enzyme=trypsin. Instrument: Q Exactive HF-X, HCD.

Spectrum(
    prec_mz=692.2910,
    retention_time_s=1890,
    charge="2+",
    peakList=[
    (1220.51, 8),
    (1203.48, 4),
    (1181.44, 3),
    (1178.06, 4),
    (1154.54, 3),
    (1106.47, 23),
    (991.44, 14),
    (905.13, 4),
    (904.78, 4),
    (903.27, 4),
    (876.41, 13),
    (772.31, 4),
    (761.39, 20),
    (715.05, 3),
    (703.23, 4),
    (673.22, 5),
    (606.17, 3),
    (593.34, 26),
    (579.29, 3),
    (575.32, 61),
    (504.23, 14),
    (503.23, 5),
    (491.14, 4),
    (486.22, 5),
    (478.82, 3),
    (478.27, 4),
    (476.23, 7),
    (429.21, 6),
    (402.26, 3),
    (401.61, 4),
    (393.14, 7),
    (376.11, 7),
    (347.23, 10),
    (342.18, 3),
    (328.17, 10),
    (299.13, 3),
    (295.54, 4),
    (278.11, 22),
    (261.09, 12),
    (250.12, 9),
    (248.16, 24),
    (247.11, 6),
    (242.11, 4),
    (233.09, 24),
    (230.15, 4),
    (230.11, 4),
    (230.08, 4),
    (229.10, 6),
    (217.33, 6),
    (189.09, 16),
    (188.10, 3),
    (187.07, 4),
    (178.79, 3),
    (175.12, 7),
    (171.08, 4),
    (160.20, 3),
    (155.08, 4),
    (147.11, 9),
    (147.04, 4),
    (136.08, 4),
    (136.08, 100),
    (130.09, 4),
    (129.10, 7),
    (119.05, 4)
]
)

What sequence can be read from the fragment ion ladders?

A neutral mass of 1382.567 Da follows from the precursor at m/z 692.2910 with charge 2+.

y series, C-terminal residue first, counted from water plus a proton (19.018):
y1 147.11: +128.09 = K
y2 248.16: +101.05 = T
y3 347.23: +99.07 = V
y4 478.27: +131.04 = M
y5 575.32: +97.05 = P
y? 761.39: +186.07 = a gap consistent with W, or A + D, or E + G
y? 876.41: +115.02 = D
y? 991.44: +115.03 = D
y? 1106.47: +115.03 = D
y? 1220.51: +114.04 = N
Gap between the last y ion and the whole peptide (MH+): 163.06 = Y

With a proton (1.007) as the starting point, the b ladder from the N-terminus reads:
b2 278.11: +277.10 = a gap consistent with N + Y
b3 393.14: +115.03 = D

Putting the steps together: YNDDD{186.07}PMVTK. This is not a full sequence.

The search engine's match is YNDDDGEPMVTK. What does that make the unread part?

- GE: calculated 186.064, observed 186.07
Whole peptide: calculated 1382.566 Da, measured 1382.567.

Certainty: near certain
Annotated peaks:
- imm Y, 136.08
- y5, 575.32
- y2, 248.16
- y10, 1106.47
- b2, 278.11
- y7, 761.39
- y9, 991.44
- y8, 876.41
- b2-NH3, 261.09
- internal-PMV, 328.17
- y3, 347.23
- y1, 147.11
- a2, 250.12
- y11, 1220.51
- y1-H2O, 129.10
- b3-NH3, 376.11
- b3, 393.14
- internal-PMVT, 429.21
- internal-PM, 229.10
- internal-ND, 230.08
- y2-H2O, 230.15
- y1-NH3, 130.09
- b4-NH3, 491.14
- y11-NH3, 1203.48
- internal-GE, 187.07
- y4, 478.27
- b5-NH3, 606.17